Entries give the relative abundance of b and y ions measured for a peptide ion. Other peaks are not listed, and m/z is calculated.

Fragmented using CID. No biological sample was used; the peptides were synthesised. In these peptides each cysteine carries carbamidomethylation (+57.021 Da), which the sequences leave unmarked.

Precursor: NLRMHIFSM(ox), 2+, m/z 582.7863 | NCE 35
166.0532 = 6% y1, 228.1343 = 2% b2, 253.0853 = 38% y2, 258.1416 = 1% b4^2+
326.6710 = 6% b5^2+, 383.2130 = 20% b6^2+, 384.2354 = 10% b3, 391.1722 = 1% y6^2+
400.1537 = 48% y3, 456.7473 = 31% b7^2+, 469.2228 = 7% y7^2+, 500.2633 = 42% b8^2+
513.2377 = 16% y4, 515.2759 = 10% b4, 525.7648 = 3% y8^2+, 650.2966 = 8% y5
652.3348 = 50% b5, 765.4188 = 100% b6, 781.3372 = 8% y6, 912.4872 = 56% b7
937.4382 = 6% y7, 999.5193 = 15% b8, 1050.5223 = 1% y8

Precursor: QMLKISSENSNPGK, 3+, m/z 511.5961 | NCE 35
147.1128 = 1% y1, 204.1343 = 1% y2, 208.1186 = 1% y4^2+, 251.1463 = 3% b4^2+
260.1064 = 3% b2, 301.1870 = 20% y3, 308.6561 = 8% y6^2+, 351.2044 = 2% b6^2+
373.1774 = 8% y7^2+, 373.1904 = 8% b3, 415.2299 = 11% y4, 416.6934 = 11% y8^2+
459.2417 = 5% b8^2+, 460.2094 = 14% y9^2+, 501.2854 = 7% b4, 502.2620 = 100% y5
516.7515 = 7% y10^2+, 580.7990 = 36% y11^2+, 614.3694 = 1% b5, 616.3049 = 49% y6
637.3409 = 55% y12^2+, 693.8377 = 7% b13^2+, 702.8612 = 3% y13^2+, 745.3475 = 5% y7
788.4335 = 1% b7, 832.3795 = 8% y8, 917.4761 = 1% b8, 919.4116 = 2% y9
1273.6747 = 1% y12

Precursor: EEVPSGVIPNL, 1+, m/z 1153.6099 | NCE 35
343.1976 = 3% y3, 358.1609 = 1% b3, 455.2137 = 1% b4, 456.2816 = 8% y4
542.2457 = 1% b5, 555.3501 = 1% y5, 599.2672 = 2% b6, 612.3715 = 1% y6
698.3356 = 7% b7, 699.4036 = 1% y7, 796.4564 = 37% y8, 811.4196 = 100% b8
895.5247 = 5% y9, 908.4724 = 1% b9, 1022.5153 = 5% b10, 1024.5674 = 1% y10

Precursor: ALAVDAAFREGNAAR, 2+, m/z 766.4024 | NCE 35
246.1561 = 1% y2, 256.1656 = 3% b3, 317.1932 = 1% y3, 355.2340 = 1% b4
387.2043 = 1% y7^2+, 431.2361 = 1% y4, 458.2560 = 1% b9^2+, 460.7385 = 2% y8^2+
470.2609 = 3% b5, 488.2576 = 12% y5, 496.2570 = 3% y9^2+, 522.7773 = 2% b10^2+
531.7756 = 100% y10^2+, 541.2980 = 2% b6, 551.2880 = 1% b11^2+, 589.2891 = 3% y11^2+
608.3094 = 1% b12^2+, 612.3351 = 1% b7, 617.3002 = 7% y6, 638.8233 = 2% y12^2+
643.8280 = 2% b13^2+, 674.3419 = 5% y13^2+, 730.8839 = 3% y14^2+, 759.4036 = 1% b8
773.4012 = 1% y7, 915.5047 = 4% b9, 920.4697 = 1% y8, 991.5068 = 1% y9
1044.5472 = 9% b10, 1062.5439 = 2% y10, 1101.5687 = 1% b11, 1177.5708 = 1% y11
1215.6117 = 3% b12, 1286.6488 = 2% b13, 1347.6764 = 1% y13, 1357.6859 = 11% b14

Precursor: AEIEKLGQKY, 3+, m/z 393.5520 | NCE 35
182.0812 = 1% y1, 201.0870 = 12% b2, 219.6210 = 1% y3^2+, 248.1317 = 1% y4^2+
286.1579 = 1% b5^2+, 304.6738 = 1% y5^2+, 310.1761 = 1% y2, 314.1711 = 1% b3
342.7000 = 1% b6^2+, 368.7213 = 1% y6^2+, 371.2107 = 1% b7^2+, 433.2425 = 9% y7^2+
435.2400 = 1% b8^2+, 438.2347 = 1% y3, 443.2137 = 1% b4, 489.7846 = 100% y8^2+
495.2562 = 1% y4, 499.2875 = 1% b9^2+, 554.3058 = 7% y9^2+, 571.3086 = 1% b5
608.3402 = 1% y5, 684.3926 = 1% b6, 736.4352 = 1% y6, 741.4141 = 1% b7
865.4778 = 1% y7, 869.4727 = 1% b8

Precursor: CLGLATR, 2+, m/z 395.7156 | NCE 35
175.1190 = 2% y1, 259.1583 = 1% y5^2+, 274.1220 = 29% b2, 276.1666 = 5% y2
315.7003 = 1% y6^2+, 331.1435 = 11% b3, 347.2037 = 25% y3, 444.2275 = 7% b4
460.2878 = 8% y4, 515.2646 = 3% b5, 517.3093 = 100% y5, 616.3123 = 1% b6
630.3933 = 2% y6